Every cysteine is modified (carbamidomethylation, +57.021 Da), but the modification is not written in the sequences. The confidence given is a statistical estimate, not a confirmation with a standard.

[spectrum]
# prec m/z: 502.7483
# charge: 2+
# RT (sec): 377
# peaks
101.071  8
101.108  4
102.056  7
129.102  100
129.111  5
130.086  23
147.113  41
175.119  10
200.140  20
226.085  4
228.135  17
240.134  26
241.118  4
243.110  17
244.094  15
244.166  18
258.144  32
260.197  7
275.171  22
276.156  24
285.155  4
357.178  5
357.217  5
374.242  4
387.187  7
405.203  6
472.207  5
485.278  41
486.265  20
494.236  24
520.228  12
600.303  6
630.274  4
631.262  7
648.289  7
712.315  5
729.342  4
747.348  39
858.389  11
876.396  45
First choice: KEVQDEEK
Posterior probability: 99%
Modifications: none; Theoretical neutral mass: 1003.4822 Da; Mass error: -0.2 ppm; Intensity explained: 83%; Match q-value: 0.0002; Protein's organism: Homo sapiens; Neutral mass: 1003.482 Da; Order not shown by the fragments: none
Ion assignments:
m/z 101.071: imm. Q
m/z 101.108: a1
m/z 102.056: imm. E
m/z 129.102: y1-H2O
m/z 130.086: y1-NH3
m/z 147.113: y1
m/z 200.140: int(VQ-CO)
m/z 228.135: int(VQ)
m/z 240.134: b2-H2O
m/z 241.118: b2-NH3
m/z 244.094: int(QD)
m/z 258.144: b2
m/z 276.156: y2
m/z 357.178: int(EVQ)
m/z 357.217: b3
m/z 387.187: y3-H2O
m/z 405.203: y3
m/z 472.207: int(EVQD)
m/z 485.278: b4
m/z 494.236: prec-NH3++
m/z 520.228: y4
m/z 600.303: b5
m/z 630.274: y5-H2O
m/z 631.262: y5-NH3
m/z 648.289: y5
m/z 712.315: b6-NH3
m/z 729.342: b6
m/z 747.348: y6
m/z 858.389: b7
m/z 876.396: y7

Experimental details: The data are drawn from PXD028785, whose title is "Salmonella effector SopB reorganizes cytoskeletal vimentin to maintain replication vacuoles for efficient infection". Organism: Homo sapiens. Sample conditions: material: cell lysate; extract: anti-vimentin immunoprecipitation. The peptides result from digestion with trypsin. Precursors were fragmented using HCD; instrument: Q Exactive HF.